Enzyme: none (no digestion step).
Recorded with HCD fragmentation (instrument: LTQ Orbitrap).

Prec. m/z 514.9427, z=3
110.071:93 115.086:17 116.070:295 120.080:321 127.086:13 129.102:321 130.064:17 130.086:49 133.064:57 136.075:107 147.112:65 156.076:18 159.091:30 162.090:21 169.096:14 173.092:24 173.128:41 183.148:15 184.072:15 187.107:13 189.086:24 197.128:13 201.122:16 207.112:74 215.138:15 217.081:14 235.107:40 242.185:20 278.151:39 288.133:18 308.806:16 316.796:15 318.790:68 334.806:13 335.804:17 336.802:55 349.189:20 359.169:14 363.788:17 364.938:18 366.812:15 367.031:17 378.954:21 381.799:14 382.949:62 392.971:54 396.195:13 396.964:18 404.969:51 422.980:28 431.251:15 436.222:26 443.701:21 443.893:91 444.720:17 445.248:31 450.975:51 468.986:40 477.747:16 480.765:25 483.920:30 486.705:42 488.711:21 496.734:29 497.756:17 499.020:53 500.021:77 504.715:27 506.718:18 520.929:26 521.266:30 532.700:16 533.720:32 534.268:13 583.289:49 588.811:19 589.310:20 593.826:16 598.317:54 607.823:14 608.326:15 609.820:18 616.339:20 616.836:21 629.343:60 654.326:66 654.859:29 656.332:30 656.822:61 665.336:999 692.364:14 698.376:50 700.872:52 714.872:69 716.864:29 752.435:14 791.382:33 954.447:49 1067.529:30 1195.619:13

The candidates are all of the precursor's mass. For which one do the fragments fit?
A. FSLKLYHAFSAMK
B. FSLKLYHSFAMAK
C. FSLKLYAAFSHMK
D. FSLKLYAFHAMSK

A, FSLKLYHAFSAMK.

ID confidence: 0.99
Fragment matches:
y1 147.112
y2 278.151
y3 349.189
y4 436.222
y5 583.289
y6 654.326
y7 791.382
y7++ 396.195
y8 954.447
y9 1067.529
y9++ 534.268
y10 1195.619
y10++ 598.317
y11++ 654.859
y12++ 698.376
b2 235.107
b6 752.435
b7++ 445.248
b8++ 480.765
y1-H2O 129.102
y1-NH3 130.086
b10-H2O++ 588.811
b10-NH3++ 589.310
a2 207.112
immonium H 110.071
immonium F 120.080
immonium Y 136.075